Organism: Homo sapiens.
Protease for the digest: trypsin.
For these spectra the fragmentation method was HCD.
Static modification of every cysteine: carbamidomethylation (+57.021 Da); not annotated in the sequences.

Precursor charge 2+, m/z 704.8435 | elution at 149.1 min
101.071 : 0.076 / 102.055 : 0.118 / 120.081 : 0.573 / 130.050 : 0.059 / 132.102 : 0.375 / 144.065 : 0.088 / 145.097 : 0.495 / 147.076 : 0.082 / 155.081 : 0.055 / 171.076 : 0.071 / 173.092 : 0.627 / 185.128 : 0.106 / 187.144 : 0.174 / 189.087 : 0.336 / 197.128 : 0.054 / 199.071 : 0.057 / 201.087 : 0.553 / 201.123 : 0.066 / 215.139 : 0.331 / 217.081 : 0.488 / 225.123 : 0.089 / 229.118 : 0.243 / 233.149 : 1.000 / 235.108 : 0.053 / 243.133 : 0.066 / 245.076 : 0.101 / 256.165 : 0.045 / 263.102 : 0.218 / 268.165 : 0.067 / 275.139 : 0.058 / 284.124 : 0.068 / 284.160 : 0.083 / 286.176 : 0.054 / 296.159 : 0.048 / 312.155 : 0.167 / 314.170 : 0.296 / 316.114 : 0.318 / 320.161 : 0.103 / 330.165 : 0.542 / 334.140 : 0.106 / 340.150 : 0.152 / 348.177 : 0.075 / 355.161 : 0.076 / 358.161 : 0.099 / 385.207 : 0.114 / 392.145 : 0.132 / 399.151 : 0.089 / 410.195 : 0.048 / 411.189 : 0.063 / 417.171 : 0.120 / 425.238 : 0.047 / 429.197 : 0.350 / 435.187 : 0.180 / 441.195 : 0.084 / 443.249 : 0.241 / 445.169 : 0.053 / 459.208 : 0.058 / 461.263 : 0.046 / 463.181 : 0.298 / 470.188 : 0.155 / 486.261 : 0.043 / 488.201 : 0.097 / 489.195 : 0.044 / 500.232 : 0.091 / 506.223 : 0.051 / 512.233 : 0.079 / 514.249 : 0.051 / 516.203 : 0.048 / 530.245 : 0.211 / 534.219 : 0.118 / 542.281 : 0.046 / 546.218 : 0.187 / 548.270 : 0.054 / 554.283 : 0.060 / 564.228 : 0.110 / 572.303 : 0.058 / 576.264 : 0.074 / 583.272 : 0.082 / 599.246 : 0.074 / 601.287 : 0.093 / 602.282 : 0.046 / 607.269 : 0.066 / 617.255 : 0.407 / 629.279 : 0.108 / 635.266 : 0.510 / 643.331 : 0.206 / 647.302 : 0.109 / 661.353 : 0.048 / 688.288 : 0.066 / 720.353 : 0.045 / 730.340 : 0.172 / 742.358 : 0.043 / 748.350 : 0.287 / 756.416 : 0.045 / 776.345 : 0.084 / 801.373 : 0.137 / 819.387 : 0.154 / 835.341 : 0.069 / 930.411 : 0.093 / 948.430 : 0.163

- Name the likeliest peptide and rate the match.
  1. TAFDEAIAELDTL (confidence 0.99)

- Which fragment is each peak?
  102.06 is imm E; 120.08 is imm F; 132.10 is y1; 145.10 is a2; 155.08 is b2-H2O; 173.09 is b2; 185.13 is int(AI); 189.09 is int(DT-CO); 199.07 is int(DT-H2O); 201.09 is int(EA); 201.12 is int(LD-CO); 215.14 is y2-H2O; 217.08 is int(DT); 225.12 is int(EL-H2O); 229.12 is int(LD); 233.15 is y2; 235.11 is int(FD-CO); 243.13 is int(EL); 245.08 is int(DE); 256.17 is int(AIA); 263.10 is int(FD); 296.16 is int(EAI-H2O); 314.17 is int(EAI); 316.11 is int(DEA); 320.16 is b3; 330.17 is y3-H2O; 334.14 is int(AFD); 340.15 is int(ELD-H2O); 348.18 is y3; 358.16 is int(ELD); 385.21 is int(EAIA); 392.15 is int(FDE); 429.20 is int(DEAI); 435.19 is b4; 443.25 is y4-H2O; 459.21 is int(ELDT); 461.26 is y4; 463.18 is int(AFDE); 546.22 is b5-H2O; 564.23 is b5; 607.27 is a6; 617.26 is b6-H2O; 635.27 is b6; 643.33 is y6-H2O; 720.35 is a7; 730.34 is b7-H2O; 748.35 is b7; 756.42 is y7-H2O; 801.37 is b8-H2O; 819.39 is b8; 930.41 is b9-H2O; 948.43 is b9

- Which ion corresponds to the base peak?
  Ion: y2. m/z: 233.149. Corresponds to the last 2 residues (TL), charge 1+.

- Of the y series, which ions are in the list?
  y1, y2, y3 and y4.